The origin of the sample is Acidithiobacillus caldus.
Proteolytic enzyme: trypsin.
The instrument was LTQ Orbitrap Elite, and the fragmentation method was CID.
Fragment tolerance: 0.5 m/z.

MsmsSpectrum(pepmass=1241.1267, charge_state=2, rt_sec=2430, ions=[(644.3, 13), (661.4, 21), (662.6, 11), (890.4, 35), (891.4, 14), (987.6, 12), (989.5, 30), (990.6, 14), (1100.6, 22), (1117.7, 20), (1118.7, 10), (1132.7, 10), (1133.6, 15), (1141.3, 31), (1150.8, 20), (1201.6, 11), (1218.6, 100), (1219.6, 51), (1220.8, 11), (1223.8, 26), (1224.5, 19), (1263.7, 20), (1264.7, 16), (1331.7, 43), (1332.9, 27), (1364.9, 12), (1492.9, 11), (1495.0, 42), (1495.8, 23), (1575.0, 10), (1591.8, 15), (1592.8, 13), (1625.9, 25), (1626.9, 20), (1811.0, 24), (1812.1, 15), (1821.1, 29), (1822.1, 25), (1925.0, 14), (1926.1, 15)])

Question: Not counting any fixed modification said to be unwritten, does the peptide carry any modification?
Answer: No, there is none to report.

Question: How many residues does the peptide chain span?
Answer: Number of residues: 22.

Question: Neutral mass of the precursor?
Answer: 2480.239 Da, calculated as (m/z − 1.00728) × 2.

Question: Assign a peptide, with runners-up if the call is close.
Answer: VTKVENGQMYITQVNDQGETVK
Chance of being right: 99%

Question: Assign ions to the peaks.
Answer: {"y6-NH3": 644.3, "y6": 661.4, "y8": 890.4, "y8 13C": 891.4, "b9": 987.6, "y9": 989.5, "y9 13C": 990.6, "y10-NH3": 1100.6, "y10": 1117.7, "y10 13C": 1118.7, "b10-NH3": 1133.6, "y20(2+)": 1141.3, "y11-NH3": 1201.6, "y11": 1218.6, "y11 13C": 1219.6, "b11": 1263.7, "b11 13C": 1264.7, "y12": 1331.7, "y12 13C": 1332.9, "y13": 1495.0, "y13 13C": 1495.8, "b14": 1591.8, "b14 13C": 1592.8, "y14": 1625.9, "y14 13C": 1626.9, "y16": 1811.0, "y16 13C": 1812.1, "y17": 1925.0, "y17 13C": 1926.1}

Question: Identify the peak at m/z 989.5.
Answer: Assignment for m/z 989.5: y9, i.e. the last 9 residues (VNDQGETVK), charge 1+.

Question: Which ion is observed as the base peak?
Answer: m/z 1218.6 is due to y11, that is, the last 11 residues (TQVNDQGETVK), charge 1+.

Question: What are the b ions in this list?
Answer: b9, b11 and b14.

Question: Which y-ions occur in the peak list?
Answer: y6, y8, y9, y10, y11, y12, y13, y14, y16, y17 and y20.